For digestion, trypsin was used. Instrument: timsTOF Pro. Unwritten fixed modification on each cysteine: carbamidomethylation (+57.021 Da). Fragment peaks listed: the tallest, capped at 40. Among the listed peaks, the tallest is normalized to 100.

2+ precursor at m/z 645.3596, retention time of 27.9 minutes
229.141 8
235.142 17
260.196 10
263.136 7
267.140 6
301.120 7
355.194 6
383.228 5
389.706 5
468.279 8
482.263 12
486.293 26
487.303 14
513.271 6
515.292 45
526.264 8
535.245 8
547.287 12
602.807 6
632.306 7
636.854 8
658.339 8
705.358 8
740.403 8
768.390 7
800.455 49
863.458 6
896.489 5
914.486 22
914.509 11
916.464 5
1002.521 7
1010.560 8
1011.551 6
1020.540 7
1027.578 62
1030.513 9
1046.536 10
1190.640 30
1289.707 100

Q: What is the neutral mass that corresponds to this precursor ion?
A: Using (m/z − 1.00728) × 2, the mass is 1288.705 Da.

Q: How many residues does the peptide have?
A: The peptide has 11 residues.

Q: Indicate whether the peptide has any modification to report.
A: None.

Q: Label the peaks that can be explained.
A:
235.142	a2
260.196	y2
263.136	b2
355.194	internal EKP
468.279	y4-18
486.293	y4
547.287	b5
636.854	parent-17^2+
800.455	y7
896.489	y8-18
914.486	y8
1002.521	a9
1010.560	y9-17
1027.578	y9
1030.513	b9
1190.640	y10
1289.707	parent

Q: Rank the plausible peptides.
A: VYLNGEKPEIK
Assignment confidence: 0.99